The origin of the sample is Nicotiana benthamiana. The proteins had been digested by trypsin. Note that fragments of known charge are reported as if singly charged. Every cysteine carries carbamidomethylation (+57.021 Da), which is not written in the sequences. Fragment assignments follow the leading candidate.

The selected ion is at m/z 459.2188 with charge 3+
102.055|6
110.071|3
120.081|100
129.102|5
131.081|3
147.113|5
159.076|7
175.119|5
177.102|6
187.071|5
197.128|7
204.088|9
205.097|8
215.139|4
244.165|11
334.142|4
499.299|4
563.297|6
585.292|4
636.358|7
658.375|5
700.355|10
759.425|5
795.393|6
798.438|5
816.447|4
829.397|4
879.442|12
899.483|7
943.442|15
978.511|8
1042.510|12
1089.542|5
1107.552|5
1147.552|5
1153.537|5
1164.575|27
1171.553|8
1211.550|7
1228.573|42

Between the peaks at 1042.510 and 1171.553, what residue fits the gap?
That is a gap of 129.043, so it matches glutamate (E) (residue mass 129.043).

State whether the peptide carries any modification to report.
Reportable modification: yes; oxidation on M10.

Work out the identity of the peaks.
y1 +R = 175.12, y4 +QIM[Oxidation] = 563.30, y5 +H = 700.36, y6 +E = 829.40, y7 +N = 943.44, y8 +V = 1042.51, y9 +E = 1171.55, y10 +G = 1228.57, b2 +FG = 205.10, b3 +E = 334.14, y4-CH4SO = 499.30, y5-CH4SO = 636.36, y7-CH4SO = 879.44, y8-CH4SO = 978.51, y9-CH4SO = 1107.55, y9-H2O = 1153.54, y10-CH4SO = 1164.58, y10-NH3 = 1211.55, a2 = 177.10, internal-GE-CO = 159.08, internal-GE = 187.07, Imm-E = 102.06, Imm-H = 110.07, Imm-F = 120.08

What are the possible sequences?
FGEVNEHQIM[Oxidation]R
Match probability: 0.99
Lower-ranked matches: n/a

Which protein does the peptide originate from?
Heterogeneous nuclear ribonucleoprotein 1 (LOC104222707, A0A1U7VWW5, Nicotiana sylvestris), residues 161 to 171; the same sequence is also encoded elsewhere (other genes: 1).

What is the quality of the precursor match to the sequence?
Error in ppm: -0.3 (calculated m/z 459.2190).

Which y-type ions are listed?
y1, y4, y5, y6, y7, y8, y9 and y10.

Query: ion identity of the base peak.
The m/z 120.081 peak is Imm-F, meaning the immonium ion of phenylalanine.